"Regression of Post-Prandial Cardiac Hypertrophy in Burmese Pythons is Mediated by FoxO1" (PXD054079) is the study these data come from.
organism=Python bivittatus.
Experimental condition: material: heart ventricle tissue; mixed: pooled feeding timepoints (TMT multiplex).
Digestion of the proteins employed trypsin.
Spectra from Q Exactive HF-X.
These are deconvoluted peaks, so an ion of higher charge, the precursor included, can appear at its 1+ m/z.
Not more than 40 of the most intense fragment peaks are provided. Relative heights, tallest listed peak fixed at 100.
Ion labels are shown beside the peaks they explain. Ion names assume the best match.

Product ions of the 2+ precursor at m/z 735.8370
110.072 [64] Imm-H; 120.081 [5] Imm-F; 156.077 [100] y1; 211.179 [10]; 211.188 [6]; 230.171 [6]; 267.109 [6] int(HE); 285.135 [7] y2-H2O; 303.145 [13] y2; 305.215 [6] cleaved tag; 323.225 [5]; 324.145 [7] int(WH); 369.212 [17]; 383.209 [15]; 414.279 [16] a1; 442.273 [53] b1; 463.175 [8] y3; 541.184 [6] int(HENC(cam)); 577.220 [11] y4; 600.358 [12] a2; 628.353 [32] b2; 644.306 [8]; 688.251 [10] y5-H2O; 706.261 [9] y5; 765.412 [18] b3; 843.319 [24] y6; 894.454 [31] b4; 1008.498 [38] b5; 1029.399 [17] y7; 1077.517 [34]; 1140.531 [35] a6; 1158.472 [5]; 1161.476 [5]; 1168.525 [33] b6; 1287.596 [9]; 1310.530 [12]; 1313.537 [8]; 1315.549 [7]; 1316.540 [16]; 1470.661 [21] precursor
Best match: (tmtpro)-HWHENC(cam)FH (firm)
PTMs: a TMTpro tag on the N-terminus and carbamidomethylation on C6
Chemical formula: C60[13C]7H88N18[15N]2O16S
Theoretical neutral mass: 1469.6583 Da
Intensity explained: 78%
Bonds covered: 7 of 7
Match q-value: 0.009
Protein: Four and a half LIM domains protein 2 (FHL2, A0A9F2R1F9)
Location: 60-67
Species: Python bivittatus
Neutral mass: 1469.659 Da
Peptide ends: one end was not made by the enzyme
Residues whose order the peaks leave open: none